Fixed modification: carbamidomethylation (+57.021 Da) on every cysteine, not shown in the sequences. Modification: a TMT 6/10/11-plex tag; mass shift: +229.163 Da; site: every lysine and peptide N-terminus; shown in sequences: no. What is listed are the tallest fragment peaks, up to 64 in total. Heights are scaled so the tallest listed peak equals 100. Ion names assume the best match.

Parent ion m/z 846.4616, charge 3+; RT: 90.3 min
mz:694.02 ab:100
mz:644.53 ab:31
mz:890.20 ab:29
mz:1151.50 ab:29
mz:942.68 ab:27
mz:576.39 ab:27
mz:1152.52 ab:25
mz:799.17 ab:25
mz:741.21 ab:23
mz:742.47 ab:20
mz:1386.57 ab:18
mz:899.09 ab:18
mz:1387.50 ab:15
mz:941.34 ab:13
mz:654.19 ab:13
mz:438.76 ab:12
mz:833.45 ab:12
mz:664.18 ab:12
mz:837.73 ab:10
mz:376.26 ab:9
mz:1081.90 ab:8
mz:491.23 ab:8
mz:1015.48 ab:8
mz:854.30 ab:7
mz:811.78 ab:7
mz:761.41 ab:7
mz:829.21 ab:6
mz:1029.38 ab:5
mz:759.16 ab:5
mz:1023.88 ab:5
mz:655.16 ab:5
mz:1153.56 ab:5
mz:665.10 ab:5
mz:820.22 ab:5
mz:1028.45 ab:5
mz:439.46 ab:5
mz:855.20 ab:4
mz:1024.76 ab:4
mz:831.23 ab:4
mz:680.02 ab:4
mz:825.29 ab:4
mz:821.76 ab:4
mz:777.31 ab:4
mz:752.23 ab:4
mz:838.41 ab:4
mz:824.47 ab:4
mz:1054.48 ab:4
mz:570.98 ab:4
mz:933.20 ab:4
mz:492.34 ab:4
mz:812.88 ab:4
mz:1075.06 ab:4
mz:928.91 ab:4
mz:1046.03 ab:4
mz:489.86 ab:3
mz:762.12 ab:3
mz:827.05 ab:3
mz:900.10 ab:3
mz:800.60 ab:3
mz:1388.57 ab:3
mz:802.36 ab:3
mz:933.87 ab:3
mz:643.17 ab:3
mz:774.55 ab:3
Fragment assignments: {"y1 +K": 376.26, "y2 +D": 491.23, "y3 +Y": 654.19, "y4 +S": 741.21, "y5 +I": 854.30, "y6 +S": 941.34, "y7 +I": 1054.48, "y8 +P": 1151.50, "y8 2+": 576.39, "y12 2+": 831.23, "b4": 761.41, "b5 2+ +D": 438.76, "b8 2+ +TYF": 644.53, "b9 +V": 1386.57, "b9 2+": 694.02, "b10 2+ +P": 742.47, "b11 2+ +I": 799.17, "b13 2+ +SI": 899.09, "b14 2+ +S": 942.68, "b15 2+ +Y": 1023.88, "b16 2+ +D": 1081.90, "b12-H2O 2+": 833.45, "y3 M+1": 655.16, "y5 M+1": 855.20, "y8 M+1": 1152.52, "b9 M+1": 1387.50}
Matches:
- REVFDTYFVPISISYDK | 0.99
Modified residues: only the fixed ones; Precursor error: +0.4 ppm; Bonds covered: 11 of 16; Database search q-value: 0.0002; From protein: Dihydroxyacetone phosphate acyltransferase (Gnpat, P98192); Neutral mass: 2536.363 Da

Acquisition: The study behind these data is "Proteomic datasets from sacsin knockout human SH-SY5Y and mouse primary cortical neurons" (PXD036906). Taxonomy: Mus musculus. The sample was digested using trypsin. Fragmentation mode: CID. Fragment tolerance: 0.5 m/z.